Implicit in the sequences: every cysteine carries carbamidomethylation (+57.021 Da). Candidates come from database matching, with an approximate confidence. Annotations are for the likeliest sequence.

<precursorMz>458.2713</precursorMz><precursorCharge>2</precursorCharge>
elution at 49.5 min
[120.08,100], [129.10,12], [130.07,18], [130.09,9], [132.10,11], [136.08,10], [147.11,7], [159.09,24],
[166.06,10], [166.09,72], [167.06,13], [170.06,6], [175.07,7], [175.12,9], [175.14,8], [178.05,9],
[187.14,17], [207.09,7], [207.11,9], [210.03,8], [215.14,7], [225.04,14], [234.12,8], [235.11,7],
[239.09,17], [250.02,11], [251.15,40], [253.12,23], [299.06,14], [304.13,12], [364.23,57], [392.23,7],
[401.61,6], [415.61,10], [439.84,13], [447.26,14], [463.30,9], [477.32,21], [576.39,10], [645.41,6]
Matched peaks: y1 166.09, y2 253.12, b2 251.15, b3 364.23, b4 477.32, b5 576.39, y2-H2O 235.11, b6-H2O 645.41, internal SS 175.07, internal HLLV 463.30, imm F 120.08
ID: IHLLVSSF
Confidence: firm
Mods: none
Elemental formula: C44H70N10O11
Calculated mass: 914.5226 Da
Error: +6.0 ppm
Explained intensity: 52%
Backbone bonds with an ion: 6 of 7
Protein: NACHT, LRR and PYD domains-containing protein 14 (NLRP14, Q86W24)
Location: 613-620
Organism: Homo sapiens

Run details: The sample under study is from Homo sapiens. The sample: material: oocyte (single cell); time: germinal vesicle stage; treatment: none (immature). Digestion protease: trypsin. Peptides were fragmented with HCD and the spectra were recorded on Q Exactive HF.